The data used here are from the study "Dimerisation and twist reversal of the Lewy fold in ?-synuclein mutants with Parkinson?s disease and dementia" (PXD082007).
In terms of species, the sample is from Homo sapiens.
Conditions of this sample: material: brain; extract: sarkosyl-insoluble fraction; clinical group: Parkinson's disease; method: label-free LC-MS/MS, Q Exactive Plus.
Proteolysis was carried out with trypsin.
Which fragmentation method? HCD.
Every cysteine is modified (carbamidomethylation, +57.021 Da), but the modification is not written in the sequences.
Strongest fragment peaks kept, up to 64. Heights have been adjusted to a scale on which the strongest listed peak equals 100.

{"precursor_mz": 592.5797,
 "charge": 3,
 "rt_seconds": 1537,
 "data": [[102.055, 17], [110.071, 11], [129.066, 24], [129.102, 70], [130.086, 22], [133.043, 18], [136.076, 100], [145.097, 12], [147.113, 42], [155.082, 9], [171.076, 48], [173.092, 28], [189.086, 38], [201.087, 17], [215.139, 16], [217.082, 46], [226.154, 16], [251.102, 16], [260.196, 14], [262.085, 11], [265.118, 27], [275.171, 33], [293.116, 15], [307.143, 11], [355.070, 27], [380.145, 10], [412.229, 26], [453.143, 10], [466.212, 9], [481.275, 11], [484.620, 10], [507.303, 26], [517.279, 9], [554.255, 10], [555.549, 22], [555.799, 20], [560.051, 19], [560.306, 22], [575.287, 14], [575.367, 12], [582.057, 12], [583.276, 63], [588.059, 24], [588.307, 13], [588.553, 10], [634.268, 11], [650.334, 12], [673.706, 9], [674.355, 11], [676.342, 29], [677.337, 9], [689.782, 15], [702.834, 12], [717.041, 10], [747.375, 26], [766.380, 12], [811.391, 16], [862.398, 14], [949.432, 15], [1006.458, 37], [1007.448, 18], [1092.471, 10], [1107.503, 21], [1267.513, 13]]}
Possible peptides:
* TDYECTGSN(+0.98)ATYHGAK, very strong, 99%
PTMs: deamidation on N9
Molecular formula: C73H106N20O30S
Monoisotopic mass: 1774.7104 Da
Share of listed intensity explained: 56%
Protein: Catenin delta-2 (CTNND2, Q9UQB3)
Position in protein: 1088-1103
Taxon: Homo sapiens
Measured neutral mass: 1774.717 Da
Peak assignments:
- 147.113: y_1+
- 275.171: y_3+
- 412.229: y_4+
- 575.287: y_5+
- 676.342: y_6+
- 747.375: y_7+
- 862.398: y_8+
- 949.432: y_9+
- 1006.458: y_10+
- 1107.503: y_11+
- 554.255: y_11++
- 634.268: y_12++
- 217.082: b_2+
- 380.145: b_3+
- 129.102: y_1-H2O+
- 130.086: y_1-NH3+
- 466.212: y_9-H2O++
- 689.782: y_13-H2O++
- 189.086: a_2+
- 129.066: int GA
- 145.097: int AT-CO
- 155.082: int AT-H2O
- 173.092: int AT
- 262.085: int CT
- 265.118: int TY
- 453.143: int YEC
- 102.055: imm(E)
- 110.071: imm(H)
- 133.043: imm(C(cam))
- 136.076: imm(Y)